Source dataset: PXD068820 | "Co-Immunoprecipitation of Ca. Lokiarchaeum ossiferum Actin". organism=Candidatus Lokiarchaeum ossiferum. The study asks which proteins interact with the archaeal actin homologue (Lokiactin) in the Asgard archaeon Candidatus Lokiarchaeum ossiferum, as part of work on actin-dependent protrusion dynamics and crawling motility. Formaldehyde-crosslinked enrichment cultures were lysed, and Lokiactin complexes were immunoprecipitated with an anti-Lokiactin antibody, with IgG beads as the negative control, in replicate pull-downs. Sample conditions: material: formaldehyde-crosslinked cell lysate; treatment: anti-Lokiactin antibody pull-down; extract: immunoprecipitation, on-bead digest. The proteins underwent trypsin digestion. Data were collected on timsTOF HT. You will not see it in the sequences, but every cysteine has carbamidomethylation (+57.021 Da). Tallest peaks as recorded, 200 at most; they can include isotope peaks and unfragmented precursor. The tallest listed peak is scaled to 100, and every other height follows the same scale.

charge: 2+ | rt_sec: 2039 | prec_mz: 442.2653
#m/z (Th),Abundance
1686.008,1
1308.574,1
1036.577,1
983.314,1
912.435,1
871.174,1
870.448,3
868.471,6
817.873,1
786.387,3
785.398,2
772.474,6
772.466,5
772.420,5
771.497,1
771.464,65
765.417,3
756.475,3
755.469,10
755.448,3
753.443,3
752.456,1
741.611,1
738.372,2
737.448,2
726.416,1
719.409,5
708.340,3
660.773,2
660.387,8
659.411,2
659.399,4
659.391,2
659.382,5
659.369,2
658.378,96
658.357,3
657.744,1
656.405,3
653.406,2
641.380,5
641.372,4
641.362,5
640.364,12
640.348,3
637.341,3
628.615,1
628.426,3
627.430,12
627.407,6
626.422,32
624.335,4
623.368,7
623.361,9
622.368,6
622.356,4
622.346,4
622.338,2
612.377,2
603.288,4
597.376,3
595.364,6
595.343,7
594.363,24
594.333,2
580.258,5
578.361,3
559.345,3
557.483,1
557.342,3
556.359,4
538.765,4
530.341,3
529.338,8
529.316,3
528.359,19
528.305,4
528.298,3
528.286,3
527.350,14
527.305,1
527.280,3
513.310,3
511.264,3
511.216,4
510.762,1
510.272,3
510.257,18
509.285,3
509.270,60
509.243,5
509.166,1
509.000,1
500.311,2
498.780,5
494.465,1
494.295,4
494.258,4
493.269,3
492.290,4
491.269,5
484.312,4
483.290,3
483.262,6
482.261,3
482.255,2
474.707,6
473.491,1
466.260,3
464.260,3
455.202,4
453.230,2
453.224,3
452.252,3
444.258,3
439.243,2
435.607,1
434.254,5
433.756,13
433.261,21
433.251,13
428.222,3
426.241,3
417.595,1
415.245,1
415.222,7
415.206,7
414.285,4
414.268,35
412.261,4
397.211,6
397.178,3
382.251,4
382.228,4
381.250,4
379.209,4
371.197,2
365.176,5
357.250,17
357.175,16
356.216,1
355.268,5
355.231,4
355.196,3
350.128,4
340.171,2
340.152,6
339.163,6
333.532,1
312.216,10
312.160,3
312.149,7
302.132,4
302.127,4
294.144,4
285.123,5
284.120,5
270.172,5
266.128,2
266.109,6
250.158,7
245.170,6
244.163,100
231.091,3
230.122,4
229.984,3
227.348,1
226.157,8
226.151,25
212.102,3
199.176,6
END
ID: QEVLGIPK [99%]
Modifications: none | Elemental formula: C40H70N10O12 | Bond coverage: 6 of 7 | Order taken from the database: P7-K8
Assignments:
- y(2) +PK, 244.163
- y(3) +I, 357.250
- y(4) +G, 414.268
- y(5) +L, 527.350
- y(6) +V, 626.422
- y(7) +E, 755.469
- b(3) +QEV, 357.175
- b(5) +LG, 527.280
- b(6) +I, 640.364
- y(7)-H2O, 737.448
- b(3)-H2O, 339.163
- b(3)-NH3, 340.152
- b(4)-H2O, 452.252
- b(4)-NH3, 453.230
- b(5)-H2O, 509.270
- b(5)-NH3, 510.257
- b(6)-H2O, 622.356
- b(7)-H2O, 719.409
- precursor-H2O++, 433.261
- precursor-NH3++, 433.756
- LGIP internal, 381.250
- precursor-NH3++ isotope, 434.254
- b(5)-H2O isotope, 510.272
- y(6) isotope, 627.430
- b(6) isotope, 641.362
- b(6) isotope, 641.372
- y(7) isotope, 756.475